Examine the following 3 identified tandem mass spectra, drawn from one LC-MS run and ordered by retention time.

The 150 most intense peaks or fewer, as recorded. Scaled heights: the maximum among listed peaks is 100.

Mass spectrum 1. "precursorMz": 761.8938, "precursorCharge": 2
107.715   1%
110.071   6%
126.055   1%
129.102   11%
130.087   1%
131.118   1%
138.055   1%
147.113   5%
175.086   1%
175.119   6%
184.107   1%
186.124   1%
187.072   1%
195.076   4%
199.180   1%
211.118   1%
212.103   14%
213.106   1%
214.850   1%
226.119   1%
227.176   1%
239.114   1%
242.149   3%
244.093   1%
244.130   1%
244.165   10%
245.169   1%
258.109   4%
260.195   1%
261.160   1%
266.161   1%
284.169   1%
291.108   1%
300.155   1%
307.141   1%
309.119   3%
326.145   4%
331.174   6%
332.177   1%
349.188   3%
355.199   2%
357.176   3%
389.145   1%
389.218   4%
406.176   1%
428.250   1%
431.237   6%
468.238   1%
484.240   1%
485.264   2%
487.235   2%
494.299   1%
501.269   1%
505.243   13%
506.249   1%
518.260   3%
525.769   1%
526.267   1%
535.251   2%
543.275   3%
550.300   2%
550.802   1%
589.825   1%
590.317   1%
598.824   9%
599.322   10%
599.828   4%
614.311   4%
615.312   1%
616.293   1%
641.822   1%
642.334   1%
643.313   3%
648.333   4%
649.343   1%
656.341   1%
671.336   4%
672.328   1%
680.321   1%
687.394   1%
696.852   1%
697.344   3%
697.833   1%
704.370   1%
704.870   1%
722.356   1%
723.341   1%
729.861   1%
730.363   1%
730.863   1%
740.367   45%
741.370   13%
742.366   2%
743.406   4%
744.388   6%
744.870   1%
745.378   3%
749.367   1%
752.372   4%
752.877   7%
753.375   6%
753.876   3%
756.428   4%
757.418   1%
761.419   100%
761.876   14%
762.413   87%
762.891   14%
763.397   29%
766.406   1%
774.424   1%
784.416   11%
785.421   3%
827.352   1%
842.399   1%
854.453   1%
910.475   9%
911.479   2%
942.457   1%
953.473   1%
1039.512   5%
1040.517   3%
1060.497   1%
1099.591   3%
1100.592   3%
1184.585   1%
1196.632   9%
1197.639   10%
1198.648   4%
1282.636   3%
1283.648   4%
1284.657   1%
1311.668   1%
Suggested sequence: NPNPPIDKNTFHK at M+1
ID confidence: 0.99
Lower-ranked matches: none close
Organism: Nasonia vitripennis
Neutral mass: 1521.773 Da (M+1 peak)
What each peak is: [(212.10, "b2"), (129.10, "y1-H2O"), (1197.64, "y10 13C"), (599.32, "y10++ 13C"), (598.82, "y10++"), (1196.63, "y10"), (752.88, "precursor-NH3++"), (753.38, "precursor-NH3++ 13C"), (431.24, "y3"), (110.07, "Imm-H"), (147.11, "y1"), (599.83, "y10++ 13C2"), (195.08, "b2-NH3"), (1198.65, "y10 13C2"), (326.15, "b3"), (309.12, "b3-NH3"), (1100.59, "y9 13C"), (1099.59, "y9"), (753.88, "precursor-NH3++ 13C2"), (487.24, "b9-NH3++"), (550.30, "y9++"), (184.11, "a2"), (406.18, "b4-NH3"), (266.16, "y2-H2O"), (213.11, "b2 13C"), (590.32, "y10-NH3++"), (704.37, "y12++"), (704.87, "y12++ 13C"), (550.80, "y9++ 13C"), (774.42, "y6"), (589.83, "y10-H2O++"), (284.17, "y2"), (130.09, "y1-NH3")]

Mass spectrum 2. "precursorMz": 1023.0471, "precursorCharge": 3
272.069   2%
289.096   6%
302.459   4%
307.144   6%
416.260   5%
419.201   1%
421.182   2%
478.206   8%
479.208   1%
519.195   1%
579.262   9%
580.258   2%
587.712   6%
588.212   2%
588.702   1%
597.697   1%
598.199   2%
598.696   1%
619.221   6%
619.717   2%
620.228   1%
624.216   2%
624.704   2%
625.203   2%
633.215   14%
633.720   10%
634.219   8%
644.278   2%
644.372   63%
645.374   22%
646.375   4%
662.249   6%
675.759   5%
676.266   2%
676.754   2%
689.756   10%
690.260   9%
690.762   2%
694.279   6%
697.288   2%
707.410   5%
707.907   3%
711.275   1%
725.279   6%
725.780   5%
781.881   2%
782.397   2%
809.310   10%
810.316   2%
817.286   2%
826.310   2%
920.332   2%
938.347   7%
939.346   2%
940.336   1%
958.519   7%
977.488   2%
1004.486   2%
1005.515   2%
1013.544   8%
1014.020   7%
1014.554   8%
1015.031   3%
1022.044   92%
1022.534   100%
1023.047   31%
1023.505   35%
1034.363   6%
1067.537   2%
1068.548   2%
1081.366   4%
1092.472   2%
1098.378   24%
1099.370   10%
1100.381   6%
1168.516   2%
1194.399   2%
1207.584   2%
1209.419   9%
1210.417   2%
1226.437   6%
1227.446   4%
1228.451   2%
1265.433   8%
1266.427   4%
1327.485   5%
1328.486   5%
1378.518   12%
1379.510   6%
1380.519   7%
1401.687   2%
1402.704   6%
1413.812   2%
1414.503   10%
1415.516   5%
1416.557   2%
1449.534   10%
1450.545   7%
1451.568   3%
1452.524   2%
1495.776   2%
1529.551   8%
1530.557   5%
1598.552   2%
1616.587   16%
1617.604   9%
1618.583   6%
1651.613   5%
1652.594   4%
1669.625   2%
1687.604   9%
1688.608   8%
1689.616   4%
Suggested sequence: C(+57.02)QGC(+57.02)RPC(+57.02)DC(+57.02)ALASDSTQC(+57.02)EDDTGNC(+57.02)K at M+2
ID confidence: 0.99
Lower-ranked matches: none close
Organism: Nasonia vitripennis
Neutral mass: 3066.119 Da (M+2 peak)
What each peak is: [(1098.38, "y9"), (1616.59, "y14"), (633.22, "b10++"), (1378.52, "b11"), (1449.53, "b12"), (809.31, "y7"), (633.72, "b10++ 13C"), (689.76, "b11++"), (1414.50, "y12"), (579.26, "y5"), (1209.42, "y10-NH3"), (690.26, "b11++ 13C"), (1687.60, "y15"), (478.21, "y4"), (1529.55, "y13"), (1265.43, "b10"), (634.22, "b10++ 13C2"), (1688.61, "y15 13C"), (938.35, "y8"), (1380.52, "y24-NH3++"), (1450.55, "b12 13C"), (1226.44, "y10"), (725.28, "b12++"), (1379.51, "b11 13C"), (662.25, "b5"), (694.28, "y6"), (289.10, "b2"), (1034.36, "b8"), (307.14, "y2"), (1327.49, "y11"), (1651.61, "b14"), (1415.52, "y12 13C"), (1530.56, "y13 13C"), (725.78, "b12++ 13C"), (1328.49, "y11 13C"), (1227.45, "y10 13C"), (1266.43, "b10 13C"), (1689.62, "y15 13C2"), (1081.37, "y9-NH3"), (1210.42, "y10-NH3 13C"), (624.22, "b10-H2O++"), (1228.45, "y10 13C2"), (920.33, "b16++"), (810.32, "y7 13C"), (1669.63, "y15-H2O"), (624.70, "b10-NH3++"), (939.35, "y8 13C"), (272.07, "b2-NH3"), (817.29, "b14-H2O++"), (826.31, "b14++"), (421.18, "y3"), (598.20, "b9++ 13C"), (625.20, "b10-NH3++ 13C"), (690.76, "b11++ 13C2"), (1598.55, "y14-H2O"), (1194.40, "b9"), (479.21, "y4 13C"), (588.70, "b9-H2O++"), (597.70, "b9++"), (598.70, "b9++ 13C2")]

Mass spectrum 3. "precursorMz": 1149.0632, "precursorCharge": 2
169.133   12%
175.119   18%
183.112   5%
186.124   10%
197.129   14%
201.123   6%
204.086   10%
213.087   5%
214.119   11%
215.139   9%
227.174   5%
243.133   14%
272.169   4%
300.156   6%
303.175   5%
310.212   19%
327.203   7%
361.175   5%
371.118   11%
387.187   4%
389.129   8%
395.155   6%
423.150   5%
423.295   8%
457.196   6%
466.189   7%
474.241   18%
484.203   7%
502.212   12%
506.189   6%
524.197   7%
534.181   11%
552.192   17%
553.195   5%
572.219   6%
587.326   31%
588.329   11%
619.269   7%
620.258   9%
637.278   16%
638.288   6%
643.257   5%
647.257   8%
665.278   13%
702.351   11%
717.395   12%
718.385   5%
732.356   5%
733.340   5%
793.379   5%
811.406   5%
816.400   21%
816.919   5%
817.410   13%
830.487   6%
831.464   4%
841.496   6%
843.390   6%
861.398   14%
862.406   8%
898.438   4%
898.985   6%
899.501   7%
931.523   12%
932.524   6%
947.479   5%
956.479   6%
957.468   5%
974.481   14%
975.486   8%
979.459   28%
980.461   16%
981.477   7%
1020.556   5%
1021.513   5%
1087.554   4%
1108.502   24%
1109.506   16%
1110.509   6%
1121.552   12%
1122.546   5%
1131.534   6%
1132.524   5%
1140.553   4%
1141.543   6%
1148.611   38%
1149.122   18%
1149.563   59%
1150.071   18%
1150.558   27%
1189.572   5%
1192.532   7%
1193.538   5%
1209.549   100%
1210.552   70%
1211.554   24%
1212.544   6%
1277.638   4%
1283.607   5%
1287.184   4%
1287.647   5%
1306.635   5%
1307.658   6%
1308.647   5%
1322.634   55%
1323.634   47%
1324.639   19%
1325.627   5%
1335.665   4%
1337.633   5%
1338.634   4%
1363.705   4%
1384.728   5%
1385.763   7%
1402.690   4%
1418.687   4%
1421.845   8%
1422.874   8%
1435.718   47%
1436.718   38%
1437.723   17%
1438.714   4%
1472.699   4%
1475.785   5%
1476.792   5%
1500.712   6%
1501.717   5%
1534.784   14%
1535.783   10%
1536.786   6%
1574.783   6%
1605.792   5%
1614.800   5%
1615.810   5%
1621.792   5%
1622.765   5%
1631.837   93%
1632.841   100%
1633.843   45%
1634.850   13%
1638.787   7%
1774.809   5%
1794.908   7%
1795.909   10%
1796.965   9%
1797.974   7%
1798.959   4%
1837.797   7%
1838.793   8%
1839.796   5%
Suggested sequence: IEGSDYPVLITEYNDLGNQR at M+1
ID confidence: 0.99
Lower-ranked matches: none close
Organism: Nasonia vitripennis
Neutral mass: 2296.112 Da (M+1 peak)
What each peak is: [(1209.55, "y10"), (1632.84, "y14 13C"), (1631.84, "y14"), (1210.55, "y10 13C"), (1322.63, "y11"), (1435.72, "y12"), (1323.63, "y11 13C"), (1633.84, "y14 13C2"), (1436.72, "y12 13C"), (587.33, "y5"), (979.46, "y8"), (1211.55, "y10 13C2"), (1108.50, "y9"), (816.40, "y7"), (310.21, "PVL internal"), (1324.64, "y11 13C2"), (175.12, "y1"), (474.24, "y4"), (1437.72, "y12 13C2"), (980.46, "y8 13C"), (1109.51, "y9 13C"), (637.28, "a6"), (243.13, "b2"), (861.40, "b8"), (197.13, "PV internal"), (974.48, "b9"), (1534.78, "y13"), (817.41, "y7 13C"), (665.28, "b6"), (1634.85, "y14 13C3"), (169.13, "PV-CO internal"), (502.21, "b5"), (588.33, "y5 13C"), (702.35, "y6"), (1535.78, "y13 13C"), (1795.91, "y15 13C"), (215.14, "a2"), (389.13, "EGSD internal"), (975.49, "b9 13C"), (862.41, "b8 13C"), (423.30, "PVLI internal"), (1192.53, "y10-NH3"), (1794.91, "y15"), (484.20, "b5-H2O"), (1110.51, "y9 13C2"), (300.16, "b3"), (1536.79, "y13 13C2"), (956.48, "b9-H2O"), (843.39, "b8-H2O"), (1193.54, "y10-NH3 13C"), (303.18, "y2"), (1614.80, "y14-NH3"), (227.17, "LI internal"), (1615.81, "y14-NH3 13C"), (423.15, "GSDY internal"), (1438.71, "y12 13C3"), (387.19, "b4"), (1418.69, "y12-NH3")]

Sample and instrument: This one is from Nasonia vitripennis. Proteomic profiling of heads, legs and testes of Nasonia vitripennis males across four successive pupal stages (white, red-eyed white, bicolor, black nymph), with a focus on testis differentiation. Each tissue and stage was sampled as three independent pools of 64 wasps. Digestion: trypsin. Instrument = Q Exactive HF.